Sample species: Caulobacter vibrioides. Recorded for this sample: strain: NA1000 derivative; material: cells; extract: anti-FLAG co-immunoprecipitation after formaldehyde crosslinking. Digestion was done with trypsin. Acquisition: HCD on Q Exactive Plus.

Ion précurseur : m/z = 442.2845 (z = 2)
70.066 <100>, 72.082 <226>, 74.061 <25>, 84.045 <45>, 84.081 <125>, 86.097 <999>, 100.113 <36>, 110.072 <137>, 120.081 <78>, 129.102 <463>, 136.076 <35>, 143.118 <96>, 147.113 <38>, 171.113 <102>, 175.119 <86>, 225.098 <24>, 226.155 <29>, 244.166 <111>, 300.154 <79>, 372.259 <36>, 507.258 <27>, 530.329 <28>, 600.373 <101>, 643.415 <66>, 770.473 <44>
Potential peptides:
1) LGIEVKPK - 99%
Mods: none; Theoretical neutral mass: 882.5539 Da; Mass error: +0.7 ppm; Matched intensity: 83%; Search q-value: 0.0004; Protein match: Dihydrolipoyl dehydrogenase (CCNA_00346, A0A0H3C3C8); Residues: 71-78; Organism: Caulobacter vibrioides; Precursor neutral mass: 882.554 Da
Fragment annotation:
70.066 <100> <P immonium>, 72.082 <226> <V immonium>, 74.061 <25> <?>, 84.045 <45> <E-18 immonium>, 84.081 <125> <K-17 immonium>, 86.097 <999> <L/I immonium>, 100.113 <36> <?>, 110.072 <137> <?>, 120.081 <78> <?>, 129.102 <463> <y1-18>, 136.076 <35> <?>, 143.118 <96> <a2>, 147.113 <38> <y1>, 171.113 <102> <b2>, 175.119 <86> <?>, 225.098 <24> <?>, 226.155 <29> <y2-18>, 244.166 <111> <y2>, 300.154 <79> <int. GIE>, 372.259 <36> <y3>, 507.258 <27> <?>, 530.329 <28> <?>, 600.373 <101> <y5>, 643.415 <66> <?>, 770.473 <44> <y7>